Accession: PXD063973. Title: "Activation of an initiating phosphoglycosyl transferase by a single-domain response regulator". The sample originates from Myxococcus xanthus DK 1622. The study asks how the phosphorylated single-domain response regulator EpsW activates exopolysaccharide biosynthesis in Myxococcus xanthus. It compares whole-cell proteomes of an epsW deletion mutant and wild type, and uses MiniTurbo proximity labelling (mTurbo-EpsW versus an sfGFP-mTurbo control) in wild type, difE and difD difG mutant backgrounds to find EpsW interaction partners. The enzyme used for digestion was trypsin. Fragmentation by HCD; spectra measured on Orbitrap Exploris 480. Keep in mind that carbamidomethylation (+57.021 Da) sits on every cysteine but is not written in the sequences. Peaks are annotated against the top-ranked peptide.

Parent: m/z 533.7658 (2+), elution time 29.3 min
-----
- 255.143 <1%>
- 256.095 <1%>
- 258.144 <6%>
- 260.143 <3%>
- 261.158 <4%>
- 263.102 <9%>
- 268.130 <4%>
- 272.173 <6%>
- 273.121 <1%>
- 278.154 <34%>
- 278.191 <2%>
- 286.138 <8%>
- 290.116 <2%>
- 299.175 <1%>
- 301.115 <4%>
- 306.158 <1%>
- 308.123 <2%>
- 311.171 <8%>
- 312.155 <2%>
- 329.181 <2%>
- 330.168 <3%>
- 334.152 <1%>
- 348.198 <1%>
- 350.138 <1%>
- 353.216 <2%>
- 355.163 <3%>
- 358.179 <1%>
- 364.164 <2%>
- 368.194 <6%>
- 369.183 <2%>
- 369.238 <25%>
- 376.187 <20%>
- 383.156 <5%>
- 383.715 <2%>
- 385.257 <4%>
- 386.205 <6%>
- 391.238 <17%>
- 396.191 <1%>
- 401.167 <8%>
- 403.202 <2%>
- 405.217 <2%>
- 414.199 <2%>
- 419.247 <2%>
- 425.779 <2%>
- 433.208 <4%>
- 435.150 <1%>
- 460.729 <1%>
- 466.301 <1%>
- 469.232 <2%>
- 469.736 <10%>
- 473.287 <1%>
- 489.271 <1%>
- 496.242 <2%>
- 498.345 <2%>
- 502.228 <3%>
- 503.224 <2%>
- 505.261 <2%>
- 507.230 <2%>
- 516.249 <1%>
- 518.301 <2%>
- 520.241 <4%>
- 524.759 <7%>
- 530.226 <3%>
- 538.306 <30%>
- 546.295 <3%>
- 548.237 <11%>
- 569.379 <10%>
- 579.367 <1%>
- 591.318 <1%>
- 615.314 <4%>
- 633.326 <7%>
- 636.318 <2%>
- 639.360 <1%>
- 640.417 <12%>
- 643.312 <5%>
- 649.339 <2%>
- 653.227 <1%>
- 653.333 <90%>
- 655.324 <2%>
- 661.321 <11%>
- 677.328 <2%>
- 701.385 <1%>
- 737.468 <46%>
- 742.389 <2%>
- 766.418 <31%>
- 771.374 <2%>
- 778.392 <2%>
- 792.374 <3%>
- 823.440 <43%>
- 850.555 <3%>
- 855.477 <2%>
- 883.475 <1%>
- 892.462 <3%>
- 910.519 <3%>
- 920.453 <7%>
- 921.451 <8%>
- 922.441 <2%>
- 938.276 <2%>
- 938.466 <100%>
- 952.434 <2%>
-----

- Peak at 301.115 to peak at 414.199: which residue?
  The residue mass of leucine or isoleucine (L/I) is 113.084, which matches the gap of 113.084.

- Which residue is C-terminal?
  K, lysine.

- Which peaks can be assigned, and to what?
  y2-H2O (260.143); internal FL (261.158); internal DF (263.102); a4 (273.121); y2 (278.154); internal N(deam)GI (286.138); b4 (301.115); internal IDF (376.187); y6++ (383.715); a5 (386.205); y3 (391.238); b5-H2O (396.191); internal N(deam)GID (401.167); b5 (414.199); internal GIDF (433.208); y8-H2O++ (460.729); y8++ (469.736); internal IDFL (489.271); internal DFLM (507.230); prec-H2O++ (524.759); y4 (538.306); y5 (653.333); y6 (766.418); b8-H2O (771.374); y7 (823.440); y8-H2O (920.453); y8-H2O M+1 (921.451); y8 (938.466)

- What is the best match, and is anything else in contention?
  GAN(deam)GIDFLMK
Posterior probability: 99%

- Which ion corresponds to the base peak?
  The signal at m/z 938.466 is annotated y8: the last 8 residues (NGIDFLMK), charge 1+.

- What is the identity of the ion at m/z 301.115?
  The ion observed at m/z 301.115 is b4. It represents the first 4 residues (GANG), charge 1+.